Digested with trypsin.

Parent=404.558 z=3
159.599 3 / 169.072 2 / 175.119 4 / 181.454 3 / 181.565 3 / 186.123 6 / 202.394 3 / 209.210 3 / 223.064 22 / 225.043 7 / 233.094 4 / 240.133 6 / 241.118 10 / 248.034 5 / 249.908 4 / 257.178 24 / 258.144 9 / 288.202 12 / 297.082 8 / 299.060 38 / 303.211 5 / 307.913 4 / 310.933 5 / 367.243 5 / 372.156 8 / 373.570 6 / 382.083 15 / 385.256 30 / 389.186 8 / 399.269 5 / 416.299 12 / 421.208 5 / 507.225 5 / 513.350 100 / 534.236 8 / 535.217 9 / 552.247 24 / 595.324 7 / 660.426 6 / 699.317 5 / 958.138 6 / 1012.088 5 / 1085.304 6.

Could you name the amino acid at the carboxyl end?
The residue is lysine (K).

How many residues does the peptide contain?
The peptide has 9 residues.

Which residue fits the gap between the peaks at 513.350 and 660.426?
The gap comes to 147.076. The residue that fits is phenylalanine (F), residue mass 147.068.

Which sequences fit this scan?
KEMYFPIRK
Conf.: near certain

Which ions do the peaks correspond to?
240.13	b2-H2O
241.12	b2-NH3
257.18	y4^2+
258.14	b2
303.21	y2
367.24	int. PIR
372.16	b3-NH3
389.19	b3
399.27	y3-NH3
416.30	y3
513.35	y4
534.24	b4-H2O
535.22	b4-NH3
552.25	b4
660.43	y5
699.32	b5

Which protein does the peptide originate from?
Large ribosomal subunit protein uL29z (RPL35A, Q9SF53), residues 110 to 118 (not unique: other genes encoding it, 1).

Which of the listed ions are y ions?
y2, y3, y4 and y5.